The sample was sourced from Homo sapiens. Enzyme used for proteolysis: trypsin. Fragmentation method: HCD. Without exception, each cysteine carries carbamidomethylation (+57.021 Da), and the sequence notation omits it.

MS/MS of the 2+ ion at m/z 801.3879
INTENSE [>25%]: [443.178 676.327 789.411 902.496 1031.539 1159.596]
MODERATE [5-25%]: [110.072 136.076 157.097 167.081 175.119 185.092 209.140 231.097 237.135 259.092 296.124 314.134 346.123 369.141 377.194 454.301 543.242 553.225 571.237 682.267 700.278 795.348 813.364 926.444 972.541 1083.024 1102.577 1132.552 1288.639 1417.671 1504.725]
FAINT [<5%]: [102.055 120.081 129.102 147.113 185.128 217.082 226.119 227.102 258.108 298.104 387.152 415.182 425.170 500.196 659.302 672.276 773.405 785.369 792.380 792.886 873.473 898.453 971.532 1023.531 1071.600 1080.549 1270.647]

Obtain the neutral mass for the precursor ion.
Computed: 1600.761 Da. Method: (m/z − 1.00728) × 2.

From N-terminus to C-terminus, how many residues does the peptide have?
The peptide has 15 residues.

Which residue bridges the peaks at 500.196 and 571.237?
The step is 71.041; alanine (A) has residue mass 71.037 and matches it.

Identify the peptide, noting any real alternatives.
PSEEGAEILPAMAMR [99%]

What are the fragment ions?
676.327 y6
789.411 y7
902.496 y8
1159.596 y11
1031.539 y9
443.178 b4
185.092 b2
700.278 b7
314.134 b3
296.124 b3-H2O
1288.639 y12
813.364 b8
157.097 a2
1102.577 y10
167.081 b2-H2O
571.237 b6
682.267 b7-H2O
175.119 y1
926.444 b9
1417.671 y13
543.242 a6
1504.725 y14
346.123 int(SEE)
377.194 y3
231.097 int(EE-CO)
795.348 b8-H2O
259.092 int(EE)
553.225 b6-H2O
217.082 int(SE)
387.152 int(EEGA)
415.182 a4
659.302 y6-NH3
792.886 p-H2O(2+)+i
425.170 b4-H2O
258.108 int(EGA)
898.453 a9
792.380 p-H2O(2+)
500.196 b5
102.055 immonium E
785.369 a8